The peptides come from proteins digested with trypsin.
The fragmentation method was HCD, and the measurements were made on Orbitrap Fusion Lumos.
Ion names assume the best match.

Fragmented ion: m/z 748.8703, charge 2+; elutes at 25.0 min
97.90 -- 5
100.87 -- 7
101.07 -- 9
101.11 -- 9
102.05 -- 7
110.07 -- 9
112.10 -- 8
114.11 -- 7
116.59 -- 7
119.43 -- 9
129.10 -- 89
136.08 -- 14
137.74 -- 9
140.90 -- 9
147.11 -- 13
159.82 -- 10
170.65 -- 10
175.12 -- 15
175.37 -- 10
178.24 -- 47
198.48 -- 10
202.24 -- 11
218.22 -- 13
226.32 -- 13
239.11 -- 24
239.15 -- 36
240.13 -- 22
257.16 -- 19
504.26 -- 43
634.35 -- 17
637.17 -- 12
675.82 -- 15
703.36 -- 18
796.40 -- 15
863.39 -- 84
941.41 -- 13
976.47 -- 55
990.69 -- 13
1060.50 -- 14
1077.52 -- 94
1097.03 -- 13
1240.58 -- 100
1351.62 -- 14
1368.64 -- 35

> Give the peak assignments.
175.12	y1 +R
504.26	y4 +PMT
703.36	y6 +AQ
863.39	y7 +C(cam)
976.47	y8 +I
1077.52	y9 +T
1240.58	y10 +Y
1368.64	y11 +Q
257.16	b2 +KQ
634.35	b5 +YTI
1060.50	y9-NH3
1351.62	y11-NH3
675.82	y11-H2O^2+
239.15	b2-H2O
240.13	b2-NH3
101.11	a1
101.07	imm Q
136.08	imm Y

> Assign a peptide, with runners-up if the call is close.
KQYTIC(cam)AQPMTR (99%)

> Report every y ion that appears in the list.
y1, y4, y6, y7, y8, y9, y10 and y11.

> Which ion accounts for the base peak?
The peak at m/z 1240.58 is assigned to y10, which represents the last 10 residues (YTICAQPMTR), charge 1+.

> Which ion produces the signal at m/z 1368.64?
Ion y11 is the peak at m/z 1368.64: the last 11 residues (QYTICAQPMTR), charge 1+.